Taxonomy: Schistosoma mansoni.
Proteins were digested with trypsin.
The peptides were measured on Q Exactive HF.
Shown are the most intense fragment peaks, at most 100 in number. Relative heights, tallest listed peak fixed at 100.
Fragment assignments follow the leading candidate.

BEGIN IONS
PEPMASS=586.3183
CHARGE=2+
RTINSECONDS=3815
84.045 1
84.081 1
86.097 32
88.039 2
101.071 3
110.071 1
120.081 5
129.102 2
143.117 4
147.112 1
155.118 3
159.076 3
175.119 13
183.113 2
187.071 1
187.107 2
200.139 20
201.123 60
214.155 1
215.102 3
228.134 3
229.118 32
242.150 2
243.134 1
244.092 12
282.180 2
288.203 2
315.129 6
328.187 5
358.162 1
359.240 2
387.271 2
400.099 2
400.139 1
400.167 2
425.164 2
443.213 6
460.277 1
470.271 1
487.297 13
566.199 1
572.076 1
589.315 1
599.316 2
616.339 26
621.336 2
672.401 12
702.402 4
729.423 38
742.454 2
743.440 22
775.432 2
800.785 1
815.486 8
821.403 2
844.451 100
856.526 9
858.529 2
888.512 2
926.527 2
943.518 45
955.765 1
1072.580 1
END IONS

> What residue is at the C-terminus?
R (arginine).

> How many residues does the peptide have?
The peptide has 10 residues.

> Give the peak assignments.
[(175.119, "y1 +R"), (288.203, "y2 +I"), (359.240, "y3 +A"), (487.297, "y4 +Q"), (616.339, "y5 +E"), (729.423, "y6 +I"), (844.451, "y7 +D"), (943.518, "y8 +V"), (229.118, "b2 +DL"), (328.187, "b3 +V"), (443.213, "b4 +D"), (470.271, "y4-NH3"), (599.316, "y5-NH3"), (88.039, "a1"), (201.123, "a2"), (187.107, "int(VD-CO)"), (215.102, "int(VD)"), (243.134, "int(IE)"), (358.162, "int(DIE)"), (84.045, "Imm-E-H2O"), (86.097, "Imm-L/I"), (101.071, "Imm-Q")]

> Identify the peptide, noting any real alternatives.
#1 DLVDIEQAIR, 99%

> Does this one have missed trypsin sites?
No.

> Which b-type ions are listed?
b2, b3 and b4.

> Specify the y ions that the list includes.
y1, y2, y3, y4, y5, y6, y7 and y8.